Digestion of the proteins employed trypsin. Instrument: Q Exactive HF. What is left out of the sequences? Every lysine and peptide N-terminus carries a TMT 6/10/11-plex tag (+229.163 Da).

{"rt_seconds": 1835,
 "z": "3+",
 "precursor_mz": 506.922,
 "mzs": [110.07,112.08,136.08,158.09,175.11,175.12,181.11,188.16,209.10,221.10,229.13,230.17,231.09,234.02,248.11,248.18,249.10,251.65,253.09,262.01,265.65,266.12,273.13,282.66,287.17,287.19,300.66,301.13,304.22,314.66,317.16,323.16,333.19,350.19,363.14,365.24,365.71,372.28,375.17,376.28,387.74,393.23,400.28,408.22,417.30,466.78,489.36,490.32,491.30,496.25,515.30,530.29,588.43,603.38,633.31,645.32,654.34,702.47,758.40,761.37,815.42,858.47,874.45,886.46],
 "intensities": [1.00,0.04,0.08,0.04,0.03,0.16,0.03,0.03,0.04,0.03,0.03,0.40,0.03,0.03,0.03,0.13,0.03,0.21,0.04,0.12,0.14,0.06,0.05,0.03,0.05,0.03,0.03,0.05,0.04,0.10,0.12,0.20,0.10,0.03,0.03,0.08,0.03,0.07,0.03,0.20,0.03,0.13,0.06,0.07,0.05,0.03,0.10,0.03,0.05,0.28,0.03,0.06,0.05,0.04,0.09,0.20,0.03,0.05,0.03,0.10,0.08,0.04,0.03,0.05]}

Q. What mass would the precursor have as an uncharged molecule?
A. A neutral mass of 1517.744 Da follows from (m/z − 1.00728) × 3.

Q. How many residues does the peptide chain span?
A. 11 residues long.

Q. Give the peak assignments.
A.
ion	m/z
immonium H	110.07
tag ion	230.17
y4	496.25
b3^2	323.16
b3	645.32
y1	175.12
b2^2	265.65
b1	393.23
y5^2	317.16
y3	333.19
y7	761.37
y5	633.31
immonium Y	136.08
a1	365.24
b5	815.42
b5^2	408.22
b2	530.29
int. GAH	266.12
b6	886.46
int. HY	301.13
int. HY-CO	273.13
y1-NH3	158.09
a6	858.47
int. HD	253.09
int. AH	209.10
int. AH-CO	181.11
y8	874.45
b4	758.40
y2-NH3	229.13

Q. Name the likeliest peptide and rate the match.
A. YHDLGAHYSAR [secure, 99%]

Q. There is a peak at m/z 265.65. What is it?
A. The peak at m/z 265.65 is the ion b2^2, which here means the first 2 residues (YH), charge 2+.

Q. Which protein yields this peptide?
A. NADH dehydrogenase [ubiquinone] 1 beta subcomplex subunit 10 (NDUFB10, F6W720), residues 137 to 147.

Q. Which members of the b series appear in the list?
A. b1, b2, b3, b4, b5 and b6.